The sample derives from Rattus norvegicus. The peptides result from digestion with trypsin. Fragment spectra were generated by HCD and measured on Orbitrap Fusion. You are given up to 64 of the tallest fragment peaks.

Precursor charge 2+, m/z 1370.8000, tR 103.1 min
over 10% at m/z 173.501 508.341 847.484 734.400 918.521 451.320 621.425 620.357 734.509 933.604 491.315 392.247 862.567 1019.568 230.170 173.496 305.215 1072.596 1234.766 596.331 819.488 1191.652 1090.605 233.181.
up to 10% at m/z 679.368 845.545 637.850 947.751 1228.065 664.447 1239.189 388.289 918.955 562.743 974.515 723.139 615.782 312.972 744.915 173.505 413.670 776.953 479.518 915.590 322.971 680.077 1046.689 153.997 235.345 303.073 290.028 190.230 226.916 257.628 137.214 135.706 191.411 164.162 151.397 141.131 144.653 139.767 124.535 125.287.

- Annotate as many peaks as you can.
  tag ion 305.215
b1 392.247
y1 451.320
b2 491.315
y2 508.341
b3 620.357
y3 621.425
b4 734.400
y4 734.509
a5 819.488
y5-NH3 845.545
b5 847.484
y5 862.567
b6 918.521
y6 933.604
b7 1019.568
y7 1046.689
b8-H2O 1072.596
b8 1090.605
b9 1191.652
y9 1234.766

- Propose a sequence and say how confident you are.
  [TMTpro]-SVENLATATTTLTSLAQLLGK[TMTpro]
Confidence: 99%
Other contenders: n/a

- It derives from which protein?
  GPI-anchor transamidase component PIGS (Pigs, Q5XI31), residues 431 to 451.

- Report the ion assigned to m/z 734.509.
  Peak m/z 734.509 -> y4: the last 4 residues (LLGK), charge 1+.